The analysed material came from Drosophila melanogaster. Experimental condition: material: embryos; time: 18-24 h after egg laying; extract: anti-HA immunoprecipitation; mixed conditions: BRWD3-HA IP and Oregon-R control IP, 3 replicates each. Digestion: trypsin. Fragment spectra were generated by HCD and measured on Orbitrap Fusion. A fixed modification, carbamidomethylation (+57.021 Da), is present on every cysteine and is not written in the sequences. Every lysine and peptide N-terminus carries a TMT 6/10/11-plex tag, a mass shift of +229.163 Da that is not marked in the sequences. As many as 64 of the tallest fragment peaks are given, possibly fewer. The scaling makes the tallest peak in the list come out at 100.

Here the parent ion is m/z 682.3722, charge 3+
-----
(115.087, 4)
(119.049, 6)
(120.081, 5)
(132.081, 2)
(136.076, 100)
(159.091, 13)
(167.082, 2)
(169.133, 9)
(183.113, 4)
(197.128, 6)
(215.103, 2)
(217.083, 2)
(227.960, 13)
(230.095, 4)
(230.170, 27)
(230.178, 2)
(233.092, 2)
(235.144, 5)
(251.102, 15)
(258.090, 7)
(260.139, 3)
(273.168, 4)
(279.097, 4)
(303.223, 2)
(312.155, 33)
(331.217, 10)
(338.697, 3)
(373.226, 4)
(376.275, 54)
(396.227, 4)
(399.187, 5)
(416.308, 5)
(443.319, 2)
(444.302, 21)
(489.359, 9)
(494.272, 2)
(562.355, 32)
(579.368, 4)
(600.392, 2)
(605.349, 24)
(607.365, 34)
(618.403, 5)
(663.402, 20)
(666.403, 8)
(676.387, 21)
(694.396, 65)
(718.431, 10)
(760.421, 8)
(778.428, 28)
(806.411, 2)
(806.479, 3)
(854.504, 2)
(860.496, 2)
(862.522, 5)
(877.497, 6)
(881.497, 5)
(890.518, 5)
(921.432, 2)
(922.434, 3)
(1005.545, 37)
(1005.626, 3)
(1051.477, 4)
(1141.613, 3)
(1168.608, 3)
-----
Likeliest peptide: TLYSPVDYVDTWK
Est. probability: 0.99
Mods: only the fixed ones
Formula: C91[13C]8H147N17[15N]2O27
Theoretical neutral mass: 2044.0923 Da
Error: +1.2 ppm
Intensity explained: 79%
Bonds covered: 11 of 12
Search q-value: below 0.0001
Organism: Drosophila melanogaster
Measured neutral mass: 2044.095 Da
Marked peaks: 376.28 = y1, 562.36 = y2, 663.40 = y3, 778.43 = y4, 877.50 = y5, 331.22 = b1, 444.30 = b2, 607.37 = b3, 694.40 = b4, 890.52 = b6, 1005.55 = b7, 1168.61 = b8, 273.17 = y2-NH3++, 760.42 = y4-H2O, 676.39 = b4-H2O, 303.22 = a1, 416.31 = a2, 579.37 = a3, 666.40 = a4, 862.52 = a6, 169.13 = internal PV-CO, 197.13 = internal PV, 215.10 = internal VD, 217.08 = internal DT, 233.09 = internal YS-H2O, 251.10 = internal YS, 279.10 = internal DY, 312.16 = internal PVD, 399.19 = internal SPVD, 136.08 = imm Y, 159.09 = imm W, 230.17 = cleaved tag